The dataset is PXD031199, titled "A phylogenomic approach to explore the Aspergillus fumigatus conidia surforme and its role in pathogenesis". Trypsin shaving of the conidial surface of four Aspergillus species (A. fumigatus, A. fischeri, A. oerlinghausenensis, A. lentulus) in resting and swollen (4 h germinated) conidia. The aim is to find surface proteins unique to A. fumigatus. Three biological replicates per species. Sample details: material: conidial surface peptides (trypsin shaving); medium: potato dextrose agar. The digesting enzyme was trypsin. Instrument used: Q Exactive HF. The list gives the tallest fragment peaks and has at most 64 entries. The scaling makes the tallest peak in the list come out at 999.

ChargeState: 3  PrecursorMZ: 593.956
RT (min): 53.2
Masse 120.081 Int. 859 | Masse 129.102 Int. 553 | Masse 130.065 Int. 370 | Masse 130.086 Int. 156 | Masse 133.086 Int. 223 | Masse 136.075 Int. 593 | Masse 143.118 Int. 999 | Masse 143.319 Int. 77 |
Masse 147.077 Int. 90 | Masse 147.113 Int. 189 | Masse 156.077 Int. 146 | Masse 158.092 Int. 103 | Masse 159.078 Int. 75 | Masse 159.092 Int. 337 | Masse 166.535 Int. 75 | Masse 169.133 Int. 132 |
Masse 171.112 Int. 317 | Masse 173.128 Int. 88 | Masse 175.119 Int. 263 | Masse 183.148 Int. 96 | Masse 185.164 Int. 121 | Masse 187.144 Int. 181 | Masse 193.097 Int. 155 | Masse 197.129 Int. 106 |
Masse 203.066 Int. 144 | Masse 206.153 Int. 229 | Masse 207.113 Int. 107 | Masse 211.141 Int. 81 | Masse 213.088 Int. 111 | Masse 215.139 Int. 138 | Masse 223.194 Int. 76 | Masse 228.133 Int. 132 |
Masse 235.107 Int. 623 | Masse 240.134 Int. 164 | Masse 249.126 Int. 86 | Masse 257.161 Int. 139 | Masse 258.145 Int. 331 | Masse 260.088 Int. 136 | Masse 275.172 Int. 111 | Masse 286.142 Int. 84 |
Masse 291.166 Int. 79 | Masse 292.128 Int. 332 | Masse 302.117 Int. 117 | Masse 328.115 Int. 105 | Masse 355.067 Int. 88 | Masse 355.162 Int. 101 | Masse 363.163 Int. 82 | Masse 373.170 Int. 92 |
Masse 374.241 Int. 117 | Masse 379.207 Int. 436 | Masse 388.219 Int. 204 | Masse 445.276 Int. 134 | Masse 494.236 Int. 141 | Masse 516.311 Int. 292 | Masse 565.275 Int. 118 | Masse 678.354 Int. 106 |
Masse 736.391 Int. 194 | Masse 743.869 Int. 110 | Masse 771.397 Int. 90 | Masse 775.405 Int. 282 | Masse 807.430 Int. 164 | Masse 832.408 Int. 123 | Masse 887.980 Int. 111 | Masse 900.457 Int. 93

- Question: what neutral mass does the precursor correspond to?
  A neutral mass of 1778.846 Da follows from (m/z − 1.00728) × 3.

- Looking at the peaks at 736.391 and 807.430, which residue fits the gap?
  The spacing comes out at 71.039. That corresponds to alanine (A), residue mass 71.037.

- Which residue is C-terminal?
  That is lysine (K).

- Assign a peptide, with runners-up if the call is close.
  GISDGIDWEAGYAAVQK
Confidence: 99%

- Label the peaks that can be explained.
  143.118 (a2), 136.075 (imm Y), 129.102 (y1-H2O), 159.092 (imm W), 292.128 (internal AGY), 258.145 (b3), 171.112 (b2), 516.311 (y5), 736.391 (y7), 147.113 (y1), 240.134 (b3-H2O), 807.430 (y8), 130.086 (y1-NH3), 257.161 (y2-H2O), 260.088 (internal SDG), 445.276 (y4), 374.241 (y3), 275.172 (y2), 355.162 (b4-H2O), 373.170 (b4), 363.163 (internal AGYA)

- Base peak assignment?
  The ion observed at m/z 143.118 is a2. It represents the first 2 residues (GI), charge 1+, minus CO.

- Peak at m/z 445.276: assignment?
  m/z 445.276 is assigned as y4, that is, the last 4 residues (AVQK), charge 1+.